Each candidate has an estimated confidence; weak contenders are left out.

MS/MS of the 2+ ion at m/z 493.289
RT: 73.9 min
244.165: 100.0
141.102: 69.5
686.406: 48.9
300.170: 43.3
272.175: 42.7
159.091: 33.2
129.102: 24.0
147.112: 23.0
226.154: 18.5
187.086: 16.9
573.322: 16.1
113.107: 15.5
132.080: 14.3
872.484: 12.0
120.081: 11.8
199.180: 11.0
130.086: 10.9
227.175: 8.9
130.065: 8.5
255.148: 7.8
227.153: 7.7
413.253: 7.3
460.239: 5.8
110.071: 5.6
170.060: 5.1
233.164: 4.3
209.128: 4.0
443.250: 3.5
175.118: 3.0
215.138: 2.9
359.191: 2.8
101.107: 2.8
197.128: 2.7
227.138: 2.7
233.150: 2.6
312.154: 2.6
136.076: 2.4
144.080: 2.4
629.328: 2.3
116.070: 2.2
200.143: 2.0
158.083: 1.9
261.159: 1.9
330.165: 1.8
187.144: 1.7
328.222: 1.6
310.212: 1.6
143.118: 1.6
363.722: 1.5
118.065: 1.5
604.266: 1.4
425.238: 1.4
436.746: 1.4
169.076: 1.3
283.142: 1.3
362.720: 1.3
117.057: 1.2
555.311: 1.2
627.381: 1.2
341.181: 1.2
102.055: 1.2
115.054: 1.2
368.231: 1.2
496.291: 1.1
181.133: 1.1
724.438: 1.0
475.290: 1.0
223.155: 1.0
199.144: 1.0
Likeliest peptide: IWILTDPK (high, 99%)
Formula: C48H76N10O12 | Cleavages seen: 7 of 7 | Organism: Brugia malayi
Peak identities: 147.112 = y1; 244.165 = y2; 359.191 = y3; 460.239 = y4; 573.322 = y5; 686.406 = y6; 872.484 = y7; 436.746 = y7^2; 300.170 = b2; 413.253 = b3; 627.381 = b5; 129.102 = y1-H2O; 130.086 = y1-NH3; 226.154 = y2-H2O; 227.138 = y2-NH3; 341.181 = y3-H2O; 555.311 = y5-H2O; 272.175 = a2; 187.144 = internal-LT-CO; 197.128 = internal-LT-H2O; 199.180 = internal-IL-CO; 215.138 = internal-LT; 227.175 = internal-IL; 310.212 = internal-ILT-H2O; 312.154 = internal-LTD-H2O; 328.222 = internal-ILT; 330.165 = internal-LTD; 443.250 = internal-ILTD; 101.107 = Imm-K; 159.091 = Imm-W

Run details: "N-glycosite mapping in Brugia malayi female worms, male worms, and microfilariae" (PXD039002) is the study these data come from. Sample: Brugia malayi. Conditions of this sample: material: microfilariae; time: microfilariae; treatment: PNGase F deglycosylation in 18O water; extract: total tryptic peptides (no enrichment). Protease: trypsin. The mass spectrometer used was Q Exactive, with HCD as the fragmentation method.